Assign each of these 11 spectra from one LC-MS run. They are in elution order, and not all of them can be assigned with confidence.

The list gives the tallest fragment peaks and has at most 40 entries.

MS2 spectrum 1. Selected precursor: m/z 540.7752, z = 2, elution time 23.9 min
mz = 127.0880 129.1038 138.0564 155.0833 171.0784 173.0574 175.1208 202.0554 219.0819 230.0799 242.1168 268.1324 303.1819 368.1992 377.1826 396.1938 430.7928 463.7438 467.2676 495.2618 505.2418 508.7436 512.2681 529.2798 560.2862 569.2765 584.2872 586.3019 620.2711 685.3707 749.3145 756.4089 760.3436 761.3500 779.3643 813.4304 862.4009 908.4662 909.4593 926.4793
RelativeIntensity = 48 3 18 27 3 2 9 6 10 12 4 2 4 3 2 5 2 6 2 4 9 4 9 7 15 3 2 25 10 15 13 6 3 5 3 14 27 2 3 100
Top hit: GPP(ox)GAVGPSGP(ox)R
Confidence: 35%
Competing matches: GPP(ox)GAVGP(ox)SGPR (35%)
Same sequence; the site is what is uncertain.
Peak annotations (best match): a2 = 127.0880, b2 = 155.0833, P(ox)G internal = 171.0784, y1 = 175.1208, P(ox)GA internal = 242.1168, b3 = 268.1324, a5 = 368.1992, b5 = 396.1938, y10^2 = 463.7438, a6 = 467.2676, b6 = 495.2618, y11^2 = 512.2681, y5 = 529.2798, y6-NH3 = 569.2765, y6 = 586.3019, y7 = 685.3707, y8 = 756.4089, y9 = 813.4304, y10-H2O = 908.4662, y10-NH3 = 909.4593, y10 = 926.4793

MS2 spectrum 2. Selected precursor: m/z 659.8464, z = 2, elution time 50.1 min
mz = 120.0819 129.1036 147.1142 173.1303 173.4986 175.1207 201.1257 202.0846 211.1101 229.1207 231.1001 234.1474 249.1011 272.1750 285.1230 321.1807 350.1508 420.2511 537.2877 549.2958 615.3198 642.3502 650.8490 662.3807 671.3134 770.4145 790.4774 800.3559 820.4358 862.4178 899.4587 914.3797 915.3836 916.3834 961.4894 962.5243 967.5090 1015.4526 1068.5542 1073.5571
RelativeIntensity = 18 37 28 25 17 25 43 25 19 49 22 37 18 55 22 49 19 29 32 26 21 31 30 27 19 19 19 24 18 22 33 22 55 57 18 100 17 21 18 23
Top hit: (fo)-SLQGDKLEVSSK
Confidence: 60%
Competing matches: S(fo)LQGDKLEVSSK (25%)
Same sequence; the site is what is uncertain.
Peak annotations (best match): y1-H2O = 129.1036, y1 = 147.1142, a2 = 201.1257, b2-H2O = 211.1101, b2 = 229.1207, y2 = 234.1474, y3 = 321.1807, y4 = 420.2511, y10-NH3^2 = 537.2877, y5 = 549.2958, prec-H2O^2 = 650.8490, y6 = 662.3807, b7 = 770.4145, y7 = 790.4774, b8 = 899.4587, y9 = 962.5243, y10-NH3 = 1073.5571

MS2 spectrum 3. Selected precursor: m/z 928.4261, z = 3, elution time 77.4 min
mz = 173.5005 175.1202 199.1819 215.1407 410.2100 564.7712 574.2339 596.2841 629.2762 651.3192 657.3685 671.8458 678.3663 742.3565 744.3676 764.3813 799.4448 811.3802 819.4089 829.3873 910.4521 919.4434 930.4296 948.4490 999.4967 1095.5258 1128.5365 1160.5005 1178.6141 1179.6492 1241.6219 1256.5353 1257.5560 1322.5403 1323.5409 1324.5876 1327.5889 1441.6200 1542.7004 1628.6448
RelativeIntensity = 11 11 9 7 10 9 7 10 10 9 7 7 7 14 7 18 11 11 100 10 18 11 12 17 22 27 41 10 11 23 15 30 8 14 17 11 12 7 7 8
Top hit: AYHEQLSVAEITNAC(cm)FEPANQM(diox)VK
Confidence: 85%
Competing matches: nothing close
Modified residues: carboxymethylation on C15 and dioxidation on M22 | Cleavages seen: 13 of 23 | Order not shown by the fragments: A1-Q5, V8-A9, P18-A19, N20-K24
Peak annotations: IT internal = 215.1407, y7^2 = 410.2100, b10^2 = 564.7712, PANQM(diox) internal = 574.2339, b5 = 629.2762, y5 = 651.3192, b12^2 = 671.8458, b6 = 742.3565, b14^2 = 764.3813, b7-H2O = 811.3802, y7 = 819.4089, b7 = 829.3873, b8-H2O = 910.4521, y8-H2O = 930.4296, y8 = 948.4490, b9 = 999.4967, y9 = 1095.5258, b10 = 1128.5365, b11 = 1241.6219, y10 = 1256.5353, y11 = 1327.5889, y12 = 1441.6200

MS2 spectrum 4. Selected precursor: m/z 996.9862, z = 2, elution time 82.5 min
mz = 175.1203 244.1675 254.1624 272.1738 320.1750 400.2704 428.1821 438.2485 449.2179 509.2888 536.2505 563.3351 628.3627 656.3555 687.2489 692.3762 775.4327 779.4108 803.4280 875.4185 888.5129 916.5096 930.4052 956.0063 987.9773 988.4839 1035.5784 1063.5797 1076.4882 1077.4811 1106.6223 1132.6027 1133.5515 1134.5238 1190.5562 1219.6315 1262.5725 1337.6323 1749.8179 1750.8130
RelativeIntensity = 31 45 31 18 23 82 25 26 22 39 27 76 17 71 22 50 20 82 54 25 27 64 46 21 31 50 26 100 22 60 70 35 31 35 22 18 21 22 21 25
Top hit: RPPSAFFLFC(triox)SEYRPK
Confidence: 90%
Competing matches: nothing close
Modified residues: trioxidation on C10 | Cleavages seen: 12 of 15 | Order not shown by the fragments: R1-P2, P3-S4, P15-K16
Peak annotations: y2 = 244.1675, b2 = 254.1624, YR internal = 320.1750, y3 = 400.2704, b4 = 438.2485, EYR internal = 449.2179, b5 = 509.2888, SEYR internal = 536.2505, y4 = 563.3351, a6 = 628.3627, b6 = 656.3555, y5 = 692.3762, a7 = 775.4327, y6 = 779.4108, b7 = 803.4280, b14^2 = 875.4185, a8 = 888.5129, b8 = 916.5096, y7 = 930.4052, prec-H2O^2 = 987.9773, prec-NH3^2 = 988.4839, a9 = 1035.5784, b9 = 1063.5797, y8 = 1077.4811, y9 = 1190.5562, y10 = 1337.6323, b14 = 1749.8179, b14 iso1 = 1750.8130

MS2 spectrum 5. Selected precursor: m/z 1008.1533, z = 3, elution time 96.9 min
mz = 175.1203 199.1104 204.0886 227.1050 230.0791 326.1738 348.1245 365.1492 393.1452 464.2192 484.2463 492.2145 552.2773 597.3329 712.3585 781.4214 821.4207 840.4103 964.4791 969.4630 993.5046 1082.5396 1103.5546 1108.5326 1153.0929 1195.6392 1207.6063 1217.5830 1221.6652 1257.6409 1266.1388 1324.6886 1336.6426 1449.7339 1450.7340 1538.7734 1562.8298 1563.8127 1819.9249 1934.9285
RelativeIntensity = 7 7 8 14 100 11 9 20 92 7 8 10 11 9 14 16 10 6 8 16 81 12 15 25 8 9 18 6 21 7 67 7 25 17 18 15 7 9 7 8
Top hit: DNYVPEVSALDQEIIEVDPDTKEM(diox)LK
Confidence: 85%
Competing matches: nothing close
Modified residues: dioxidation on M24 | Cleavages seen: 15 of 25 | Order not shown by the fragments: D1-N2, P5-E6, S8-L10, Q12-E13, P19-D20, T21-K22, E23-K26
Peak annotations: PE-CO internal = 199.1104, PE internal = 227.1050, b2 = 230.0791, VPE internal = 326.1738, a3 = 365.1492, b3 = 393.1452, a4 = 464.2192, PEVSA internal = 484.2463, b4 = 492.2145, y4 = 552.2773, PEVSAL internal = 597.3329, y6 = 781.4214, y8 = 993.5046, y19^2 = 1103.5546, y9 = 1108.5326, y20^2 = 1153.0929, y10 = 1207.6063, y22-NH3^2 = 1257.6409, y22^2 = 1266.1388, y11 = 1336.6426, y12 = 1449.7339, y12 iso1 = 1450.7340, y13 = 1562.8298, y15 = 1819.9249, y16 = 1934.9285

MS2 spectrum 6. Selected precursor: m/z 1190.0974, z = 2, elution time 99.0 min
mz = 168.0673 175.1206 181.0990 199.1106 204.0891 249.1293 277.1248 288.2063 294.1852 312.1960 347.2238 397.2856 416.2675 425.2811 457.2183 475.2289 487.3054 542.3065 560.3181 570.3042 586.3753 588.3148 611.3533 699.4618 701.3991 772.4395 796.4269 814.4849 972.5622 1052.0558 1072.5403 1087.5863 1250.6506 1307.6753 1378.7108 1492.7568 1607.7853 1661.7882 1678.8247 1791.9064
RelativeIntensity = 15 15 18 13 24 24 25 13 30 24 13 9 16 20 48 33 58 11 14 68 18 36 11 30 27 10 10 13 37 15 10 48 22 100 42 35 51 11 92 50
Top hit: M(diox)LPTIIADNAGYDSADLVAQLR
Confidence: 85%
Competing matches: nothing close
Modified residues: dioxidation on M1 | Cleavages seen: 18 of 21 | Order not shown by the fragments: M1-L2, P3-T4, S14-A15
Peak annotations: y1 = 175.1206, PT-H2O internal = 181.0990, PT internal = 199.1106, a2 = 249.1293, b2 = 277.1248, y2 = 288.2063, LPT-H2O internal = 294.1852, LPT internal = 312.1960, y3 = 416.2675, LPTI internal = 425.2811, b4-H2O = 457.2183, b4 = 475.2289, y4 = 487.3054, a5 = 560.3181, b5-H2O = 570.3042, y5 = 586.3753, b5 = 588.3148, y6 = 699.4618, b6 = 701.3991, b7 = 772.4395, y7 = 814.4849, y9 = 972.5622, y20^2 = 1052.0558, b10 = 1072.5403, y10 = 1087.5863, y11 = 1250.6506, y12 = 1307.6753, y13 = 1378.7108, y14 = 1492.7568, y15 = 1607.7853, y16-NH3 = 1661.7882, y16 = 1678.8247, y17 = 1791.9064

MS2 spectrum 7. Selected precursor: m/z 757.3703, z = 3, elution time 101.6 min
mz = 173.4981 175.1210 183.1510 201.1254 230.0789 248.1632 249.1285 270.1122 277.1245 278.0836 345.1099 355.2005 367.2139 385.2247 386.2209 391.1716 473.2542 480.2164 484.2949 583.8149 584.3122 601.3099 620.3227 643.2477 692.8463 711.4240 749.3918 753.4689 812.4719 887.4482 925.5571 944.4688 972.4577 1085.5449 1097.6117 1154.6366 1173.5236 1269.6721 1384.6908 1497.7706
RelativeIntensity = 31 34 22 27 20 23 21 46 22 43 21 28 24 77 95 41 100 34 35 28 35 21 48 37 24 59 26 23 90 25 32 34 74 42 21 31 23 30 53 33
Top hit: DGPLNM(diox)ILDDGGDLTNLVHTK
Confidence: 90%
Competing matches: nothing close
Modified residues: dioxidation on M6 | Cleavages seen: 14 of 20 | Order not shown by the fragments: D1-P3, M6-I7, G12-D13, N16-L17, T20-K21
Peak annotations: DGG internal = 230.0789, y2 = 248.1632, M(diox)I-CO internal = 249.1285, b3 = 270.1122, M(diox)I internal = 277.1245, NM(diox) internal = 278.0836, DDGG internal = 345.1099, y3-H2O = 367.2139, y3 = 385.2247, LNM(diox) internal = 391.1716, b5-NH3 = 480.2164, y4 = 484.2949, PLNM(diox)I internal = 601.3099, b6-NH3 = 643.2477, y13^2 = 692.8463, y6 = 711.4240, y14^2 = 749.3918, y7 = 812.4719, y16^2 = 887.4482, y8 = 925.5571, y17^2 = 944.4688, y10 = 1097.6117, y11 = 1154.6366, b11 = 1173.5236, y12 = 1269.6721, y13 = 1384.6908, y14 = 1497.7706

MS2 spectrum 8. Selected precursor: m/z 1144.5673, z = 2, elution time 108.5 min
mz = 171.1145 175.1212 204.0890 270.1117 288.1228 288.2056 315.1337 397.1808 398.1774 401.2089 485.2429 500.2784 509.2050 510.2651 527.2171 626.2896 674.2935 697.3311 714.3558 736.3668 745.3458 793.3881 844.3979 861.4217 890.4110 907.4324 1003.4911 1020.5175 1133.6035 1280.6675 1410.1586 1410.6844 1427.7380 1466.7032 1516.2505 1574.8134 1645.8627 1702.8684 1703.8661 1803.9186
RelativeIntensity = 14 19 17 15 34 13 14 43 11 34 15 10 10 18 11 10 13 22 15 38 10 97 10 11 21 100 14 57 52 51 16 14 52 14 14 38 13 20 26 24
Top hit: AVANETGAFFFLINGPEIM(diox)SK
Confidence: 90%
Competing matches: nothing close
Modified residues: dioxidation on M19 | Cleavages seen: 14 of 20 | Order not shown by the fragments: A1-V2, A3-E5, P16-E17, M19-K21
Peak annotations: b2 = 171.1145, ETG-H2O internal = 270.1117, ETG internal = 288.1228, ANE internal = 315.1337, y3 = 397.1808, b5 = 485.2429, y4 = 510.2651, b7-NH3 = 626.2896, b8-NH3 = 697.3311, b8 = 714.3558, y6 = 736.3668, y7 = 793.3881, b9-NH3 = 844.3979, b9 = 861.4217, y8-NH3 = 890.4110, y8 = 907.4324, y9-NH3 = 1003.4911, y9 = 1020.5175, y10 = 1133.6035, y11 = 1280.6675, y12 = 1427.7380, y13 = 1574.8134, y14 = 1645.8627, y15 = 1702.8684, y15 iso1 = 1703.8661, y16 = 1803.9186

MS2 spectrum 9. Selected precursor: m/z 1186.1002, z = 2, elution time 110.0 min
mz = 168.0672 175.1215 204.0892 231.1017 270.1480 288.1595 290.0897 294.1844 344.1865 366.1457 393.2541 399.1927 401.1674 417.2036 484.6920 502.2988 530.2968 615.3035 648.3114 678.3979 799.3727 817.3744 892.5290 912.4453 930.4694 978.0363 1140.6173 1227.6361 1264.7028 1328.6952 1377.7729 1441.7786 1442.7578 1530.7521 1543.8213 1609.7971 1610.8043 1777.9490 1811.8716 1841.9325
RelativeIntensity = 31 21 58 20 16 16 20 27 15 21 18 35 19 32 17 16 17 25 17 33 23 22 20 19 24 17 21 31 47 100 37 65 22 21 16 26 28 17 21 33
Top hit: SVTELN(deam)GDIITSTM(ox)TLGDIVFK
Confidence: 90%
Competing matches: nothing close
Modified residues: deamidation on N6 and oxidation on M14 | Cleavages seen: 12 of 21 | Order not shown by the fragments: S1-T3, N6-D8, T13-M14, T15-L16, G17-I19, F21-K22
Peak annotations: b3-H2O = 270.1480, b3 = 288.1595, y2 = 294.1844, TEL internal = 344.1865, y3 = 393.2541, b4-H2O = 399.1927, b4 = 417.2036, y6 = 678.3979, b8 = 817.3744, y8 = 892.5290, b9-H2O = 912.4453, y10 = 1140.6173, y11 = 1227.6361, y12-CH4SO = 1264.7028, y12 = 1328.6952, y13-CH4SO = 1377.7729, y13 = 1441.7786, y17-CH4SO = 1777.9490, y17 = 1841.9325

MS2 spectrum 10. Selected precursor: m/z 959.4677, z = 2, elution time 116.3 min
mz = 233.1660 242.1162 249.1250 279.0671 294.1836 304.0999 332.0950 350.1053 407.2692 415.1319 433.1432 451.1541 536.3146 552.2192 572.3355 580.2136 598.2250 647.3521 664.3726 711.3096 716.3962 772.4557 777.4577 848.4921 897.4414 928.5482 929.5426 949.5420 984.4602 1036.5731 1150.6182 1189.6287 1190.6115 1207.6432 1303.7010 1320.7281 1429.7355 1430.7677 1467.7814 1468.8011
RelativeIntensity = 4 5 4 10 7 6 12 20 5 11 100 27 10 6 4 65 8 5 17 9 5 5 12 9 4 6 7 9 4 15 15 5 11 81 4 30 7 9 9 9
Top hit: (fo)-M(ox)SSTFIGNSTAIQELFK
Confidence: 85%
Competing matches: nothing close
Modified residues: formylation on the N-terminus and oxidation on M1 | Cleavages seen: 13 of 16 | Order not shown by the fragments: M1-S3, F16-K17
Peak annotations: TF internal = 249.1250, y2 = 294.1836, b3-H2O = 332.0950, b3 = 350.1053, y3 = 407.2692, b4-H2O = 433.1432, b4 = 451.1541, y4 = 536.3146, b5-H2O = 580.2136, b5 = 598.2250, y5-NH3 = 647.3521, y5 = 664.3726, b6 = 711.3096, y6 = 777.4577, y7 = 848.4921, y8 = 949.5420, y9 = 1036.5731, y10 = 1150.6182, y11-H2O = 1189.6287, y11-NH3 = 1190.6115, y11 = 1207.6432, y12-NH3 = 1303.7010, y12 = 1320.7281

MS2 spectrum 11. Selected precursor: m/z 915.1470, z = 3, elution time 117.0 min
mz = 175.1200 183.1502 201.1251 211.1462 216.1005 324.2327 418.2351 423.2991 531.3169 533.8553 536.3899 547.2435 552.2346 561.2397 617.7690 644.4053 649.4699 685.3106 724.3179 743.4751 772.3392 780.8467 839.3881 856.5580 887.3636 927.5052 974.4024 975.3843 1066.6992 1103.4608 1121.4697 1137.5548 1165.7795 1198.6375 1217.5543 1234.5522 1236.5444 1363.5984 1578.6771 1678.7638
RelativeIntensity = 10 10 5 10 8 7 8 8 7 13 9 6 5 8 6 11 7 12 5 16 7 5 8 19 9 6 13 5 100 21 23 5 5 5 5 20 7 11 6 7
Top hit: AVM(ox)DH(ox)VSDSFLETNVPLLVLIEAAK
Confidence: 65%
Competing matches: nothing close
Peak annotations: PL-CO internal = 183.1502, y2-NH3 = 201.1251, PL internal = 211.1462, TN internal = 216.1005, PLL internal = 324.2327, y4 = 418.2351, VPLL internal = 423.2991, y5 = 531.3169, y10^2 = 533.8553, PLLVL internal = 536.3899, b10-H2O^2 = 552.2346, b10^2 = 561.2397, y6 = 644.4053, PLLVLI internal = 649.4699, b6 = 685.3106, y7 = 743.4751, b7 = 772.3392, b14-H2O^2 = 780.8467, b15^2 = 839.3881, y8 = 856.5580, b8 = 887.3636, b9 = 974.4024, y10 = 1066.6992, b10-H2O = 1103.4608, b10 = 1121.4697, y11 = 1165.7795, b11 = 1234.5522, b12 = 1363.5984, b14 = 1578.6771

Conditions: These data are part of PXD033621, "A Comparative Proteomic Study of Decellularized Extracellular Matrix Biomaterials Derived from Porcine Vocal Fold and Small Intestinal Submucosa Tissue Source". Sample: Sus scrofa. The sample: material: small intestinal submucosa; treatment: decellularized (commercial). Proteolysis: trypsin. The data come from Orbitrap Fusion.